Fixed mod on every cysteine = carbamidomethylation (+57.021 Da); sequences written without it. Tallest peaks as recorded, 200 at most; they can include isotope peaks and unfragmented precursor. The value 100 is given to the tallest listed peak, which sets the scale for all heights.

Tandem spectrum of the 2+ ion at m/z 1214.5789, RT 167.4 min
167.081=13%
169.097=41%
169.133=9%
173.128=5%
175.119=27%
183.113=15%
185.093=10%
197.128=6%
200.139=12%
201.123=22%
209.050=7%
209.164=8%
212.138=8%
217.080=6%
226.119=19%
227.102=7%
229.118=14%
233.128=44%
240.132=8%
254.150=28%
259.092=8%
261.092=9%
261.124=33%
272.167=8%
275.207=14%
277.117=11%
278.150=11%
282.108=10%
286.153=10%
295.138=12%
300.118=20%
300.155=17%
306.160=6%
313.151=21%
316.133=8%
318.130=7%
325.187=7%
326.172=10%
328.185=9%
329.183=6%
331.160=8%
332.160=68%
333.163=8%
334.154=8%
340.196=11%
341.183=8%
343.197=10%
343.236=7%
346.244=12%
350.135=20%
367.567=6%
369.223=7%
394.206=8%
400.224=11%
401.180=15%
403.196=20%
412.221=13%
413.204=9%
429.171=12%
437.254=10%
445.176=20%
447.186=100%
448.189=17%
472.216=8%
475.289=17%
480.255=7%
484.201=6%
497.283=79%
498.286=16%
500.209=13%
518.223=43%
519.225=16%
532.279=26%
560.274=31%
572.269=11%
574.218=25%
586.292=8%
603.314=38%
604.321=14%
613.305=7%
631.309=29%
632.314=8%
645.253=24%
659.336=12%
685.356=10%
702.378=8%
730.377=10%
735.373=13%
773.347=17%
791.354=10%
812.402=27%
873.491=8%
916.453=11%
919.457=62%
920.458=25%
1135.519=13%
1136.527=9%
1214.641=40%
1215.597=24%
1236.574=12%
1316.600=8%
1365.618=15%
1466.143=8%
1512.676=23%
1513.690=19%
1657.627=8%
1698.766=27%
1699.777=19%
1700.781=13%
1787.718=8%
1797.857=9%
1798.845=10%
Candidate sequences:
* APYADLVWFETSEPSMEEAKK, near certain
Formula: C110H162N24O36S
Precursor mass error: +5.3 ppm
Explained intensity: 50%
Bonds covered: 15 of 20
Neutral mass: 2427.143 Da
Termini: one end was not made by the enzyme
Annotation: b2 (169.097); y2 (275.207); int. ETS-H2O (300.118); int. ADL (300.155); int. PSM (316.133); int. ETS (318.130); int. DLV (328.185); int. EAK (329.183); b3 (332.160); b3 iso1 (333.163); y3 (346.244); int. YAD (350.135); b4 (403.196); int. EPSM (445.176); int. PYAD (447.186); int. PYAD iso1 (448.189); y4 (475.289); b5-H2O (500.209); b5 (518.223); b5 iso1 (519.225); int. PYADL (560.274); int. PSMEE (574.218); a6 (603.314); a6 iso1 (604.321); b6 (631.309); b6 iso1 (632.314); int. PSMEEA (645.253); int. PYADLV (659.336); a7 (702.378); b7 (730.377); y6 (735.373); b8 (916.453); y8 (919.457); y8 iso1 (920.458); y10 (1135.519); y10 iso1 (1136.527); y11 (1236.574); y12 (1365.618); y13 (1512.676); y13 iso1 (1513.690); y14 (1698.766); y14 iso1 (1699.777); y14 iso2 (1700.781)

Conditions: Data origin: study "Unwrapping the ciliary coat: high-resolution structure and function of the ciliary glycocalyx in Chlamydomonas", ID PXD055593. Taxonomy: Chlamydomonas reinhardtii. Experimental condition: strain: M32; genotype: wild type; material: isolated cilia. Cleavage enzyme: trypsin. Fragmentation was carried out by HCD, with Q Exactive HF as the instrument.